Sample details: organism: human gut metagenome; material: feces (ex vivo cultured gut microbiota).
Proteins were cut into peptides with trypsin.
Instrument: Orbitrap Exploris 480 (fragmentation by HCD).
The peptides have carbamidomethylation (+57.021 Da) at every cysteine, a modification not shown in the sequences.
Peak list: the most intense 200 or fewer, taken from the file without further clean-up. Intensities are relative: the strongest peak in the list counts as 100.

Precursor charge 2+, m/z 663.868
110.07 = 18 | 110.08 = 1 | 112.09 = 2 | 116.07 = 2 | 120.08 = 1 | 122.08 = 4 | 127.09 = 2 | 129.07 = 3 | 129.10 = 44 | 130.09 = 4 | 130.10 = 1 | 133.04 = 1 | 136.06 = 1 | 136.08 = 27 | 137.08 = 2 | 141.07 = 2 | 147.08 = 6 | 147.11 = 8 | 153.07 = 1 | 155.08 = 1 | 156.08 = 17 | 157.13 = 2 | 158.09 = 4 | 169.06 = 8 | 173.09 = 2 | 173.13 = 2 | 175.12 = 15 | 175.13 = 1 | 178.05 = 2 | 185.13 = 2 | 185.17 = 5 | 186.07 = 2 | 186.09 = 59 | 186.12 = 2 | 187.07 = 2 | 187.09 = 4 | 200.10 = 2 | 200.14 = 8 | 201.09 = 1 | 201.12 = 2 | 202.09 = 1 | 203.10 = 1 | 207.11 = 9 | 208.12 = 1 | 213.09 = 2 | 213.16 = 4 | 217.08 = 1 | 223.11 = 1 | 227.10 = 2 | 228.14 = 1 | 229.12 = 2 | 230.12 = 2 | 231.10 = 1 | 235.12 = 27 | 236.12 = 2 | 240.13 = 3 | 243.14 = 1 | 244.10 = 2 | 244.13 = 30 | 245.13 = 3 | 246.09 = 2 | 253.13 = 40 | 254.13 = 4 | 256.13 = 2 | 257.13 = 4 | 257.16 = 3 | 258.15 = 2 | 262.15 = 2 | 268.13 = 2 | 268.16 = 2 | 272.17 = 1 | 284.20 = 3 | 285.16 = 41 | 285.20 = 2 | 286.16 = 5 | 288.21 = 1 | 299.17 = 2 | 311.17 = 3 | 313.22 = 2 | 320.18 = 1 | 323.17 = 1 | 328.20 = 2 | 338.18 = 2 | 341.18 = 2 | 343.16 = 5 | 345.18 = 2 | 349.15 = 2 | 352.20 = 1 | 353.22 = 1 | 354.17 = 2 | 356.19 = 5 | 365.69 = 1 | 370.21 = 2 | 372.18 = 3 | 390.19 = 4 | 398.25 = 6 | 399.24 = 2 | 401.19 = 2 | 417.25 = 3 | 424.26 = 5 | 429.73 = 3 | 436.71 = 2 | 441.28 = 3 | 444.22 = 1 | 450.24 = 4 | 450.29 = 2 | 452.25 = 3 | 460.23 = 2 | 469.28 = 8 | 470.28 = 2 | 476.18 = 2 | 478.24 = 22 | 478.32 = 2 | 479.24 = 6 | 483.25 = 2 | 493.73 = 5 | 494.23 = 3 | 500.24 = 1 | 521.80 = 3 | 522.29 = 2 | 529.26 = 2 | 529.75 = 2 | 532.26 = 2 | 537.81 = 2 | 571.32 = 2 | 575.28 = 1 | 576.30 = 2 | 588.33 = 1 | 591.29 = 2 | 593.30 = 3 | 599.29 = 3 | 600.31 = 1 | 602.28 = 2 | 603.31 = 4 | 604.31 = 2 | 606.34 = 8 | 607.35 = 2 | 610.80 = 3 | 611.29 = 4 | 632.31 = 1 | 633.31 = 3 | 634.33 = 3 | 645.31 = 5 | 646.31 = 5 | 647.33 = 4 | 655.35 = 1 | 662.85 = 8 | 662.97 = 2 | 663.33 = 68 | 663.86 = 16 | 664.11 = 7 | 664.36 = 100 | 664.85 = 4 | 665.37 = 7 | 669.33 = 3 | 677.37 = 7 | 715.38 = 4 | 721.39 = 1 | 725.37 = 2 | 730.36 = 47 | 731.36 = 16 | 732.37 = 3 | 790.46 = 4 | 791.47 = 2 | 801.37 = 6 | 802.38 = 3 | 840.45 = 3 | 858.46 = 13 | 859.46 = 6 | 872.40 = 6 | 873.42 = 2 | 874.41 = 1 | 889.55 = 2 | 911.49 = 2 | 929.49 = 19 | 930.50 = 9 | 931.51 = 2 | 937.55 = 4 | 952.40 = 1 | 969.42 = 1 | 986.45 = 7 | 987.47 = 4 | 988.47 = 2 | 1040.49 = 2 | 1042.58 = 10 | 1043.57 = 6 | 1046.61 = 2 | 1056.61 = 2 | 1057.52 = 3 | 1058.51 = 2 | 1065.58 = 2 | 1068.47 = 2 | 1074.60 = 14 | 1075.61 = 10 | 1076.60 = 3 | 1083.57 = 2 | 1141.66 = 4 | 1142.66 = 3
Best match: GQVLAKPGSVHPH
Confidence: 99%
Modified residues: none
Cleavages seen: 10 of 12
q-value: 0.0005
Neutral mass: 1325.721 Da
Residues the ladder does not order: G1-Q2, S9-V10
Peaks accounted for:
| m/z | ion |
|---|---|
| 110.07 | immonium H |
| 127.09 | internal PG-28 |
| 155.08 | internal PG |
| 156.08 | y1 |
| 157.13 | internal LA-28 |
| 158.09 | a2 |
| 169.06 | b2-17 |
| 185.13 | internal LA |
| 185.17 | internal VL-28 |
| 186.09 | b2 |
| 187.09 | b2+i |
| 200.14 | internal AK |
| 213.16 | internal VL |
| 228.14 | internal QV |
| 235.12 | y2-18 |
| 236.12 | y2-18+i |
| 244.13 | internal GSV |
| 245.13 | internal GSV+i |
| 253.13 | y2 |
| 254.13 | y2+i |
| 257.16 | a3 |
| 268.13 | b3-17 |
| 284.20 | internal VLA |
| 285.16 | b3 |
| 286.16 | b3+i |
| 313.22 | internal LAK |
| 341.18 | internal PGSV |
| 365.69 | y7^2 |
| 370.21 | internal KPGS |
| 372.18 | y3-18 |
| 390.19 | y3 |
| 398.25 | b4 |
| 429.73 | y8^2 |
| 441.28 | a5 |
| 452.25 | b5-17 |
| 469.28 | b5 |
| 470.28 | b5+i |
| 478.24 | internal PGSVH |
| 479.24 | internal PGSVH+i |
| 521.80 | y10^2 |
| 537.81 | b11^2 |
| 571.32 | y11^2 |
| 576.30 | y5 |
| 633.31 | y6 |
| 655.35 | parent-17^2 |
| 730.36 | y7 |
| 731.36 | y7+i |
| 840.45 | y8-18 |
| 858.46 | y8 |
| 859.46 | y8+i |
| 911.49 | y9-18 |
| 929.49 | y9 |
| 930.50 | y9+i |
| 931.51 | y9+2i |
| 937.55 | b10 |
| 1042.58 | y10 |
| 1046.61 | a11 |
| 1056.61 | b11-18 |
| 1074.60 | b11 |
| 1075.61 | b11+i |
| 1076.60 | b11+2i |
| 1141.66 | y11 |
| 1142.66 | y11+i |